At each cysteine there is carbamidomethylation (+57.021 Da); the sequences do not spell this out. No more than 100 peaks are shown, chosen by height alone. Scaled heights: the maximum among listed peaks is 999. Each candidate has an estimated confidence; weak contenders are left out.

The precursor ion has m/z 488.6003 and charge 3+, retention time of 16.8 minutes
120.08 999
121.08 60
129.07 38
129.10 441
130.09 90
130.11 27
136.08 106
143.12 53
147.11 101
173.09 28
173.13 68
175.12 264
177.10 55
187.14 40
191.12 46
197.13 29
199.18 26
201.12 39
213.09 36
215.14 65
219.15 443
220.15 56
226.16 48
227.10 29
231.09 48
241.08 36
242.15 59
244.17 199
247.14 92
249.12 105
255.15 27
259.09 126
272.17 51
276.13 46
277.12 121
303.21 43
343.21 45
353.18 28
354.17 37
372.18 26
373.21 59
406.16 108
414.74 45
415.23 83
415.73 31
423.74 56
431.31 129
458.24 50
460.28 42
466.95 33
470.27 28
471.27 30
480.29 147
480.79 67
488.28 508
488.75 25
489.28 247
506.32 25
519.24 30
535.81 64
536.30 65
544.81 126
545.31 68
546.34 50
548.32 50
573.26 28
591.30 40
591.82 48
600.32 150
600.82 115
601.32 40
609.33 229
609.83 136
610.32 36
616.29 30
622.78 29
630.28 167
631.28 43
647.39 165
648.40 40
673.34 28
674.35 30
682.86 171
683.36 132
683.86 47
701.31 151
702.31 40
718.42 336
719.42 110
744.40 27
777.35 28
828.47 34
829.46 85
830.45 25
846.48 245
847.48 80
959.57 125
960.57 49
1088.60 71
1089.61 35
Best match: VFEELQATDKKR
Est. probability: 99%
Elemental formula: C64H106N18O21; Precursor error: +0.7 ppm; Backbone bonds with an ion: 11 of 11; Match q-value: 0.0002; Species: Homo sapiens; Order taken from the database: none
Marked peaks:
ion	m/z
y1	175.12
y2	303.21
y3	431.31
y4	546.34
y5	647.39
y6	718.42
y7	846.48
y7²⁺	423.74
y8	959.57
y8²⁺	480.29
y9	1088.60
y9²⁺	544.81
y10²⁺	609.33
y11²⁺	682.86
b2	247.14
y7-H2O	828.47
y7-NH3	829.46
y7-H2O²⁺	414.74
y7-NH3²⁺	415.23
y9-H2O²⁺	535.81
y10-H2O²⁺	600.32
y11-NH3²⁺	674.35
a2	219.15
AT internal	173.09
EE-H2O internal	241.08
LQ internal	242.15
FE-CO internal	249.12
EE internal	259.09
FE internal	277.12
FEE internal	406.16
imm(F)	120.08
imm(F)+i	121.08
a2+i	220.15
y7-NH3²⁺+i	415.73
y8²⁺+i	480.79
y9-H2O²⁺+i	536.30
y9²⁺+i	545.31
y10-H2O²⁺+i	600.82
y10-H2O²⁺+2i	601.32
y10²⁺+i	609.83
y11²⁺+i	683.36
y11²⁺+2i	683.86
y6+i	719.42
y7+i	847.48
y8+i	960.57
y9+i	1089.61

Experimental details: The sample is from Homo sapiens. The proteins had been digested by trypsin. How were the spectra acquired? On Orbitrap Exploris 480, using HCD.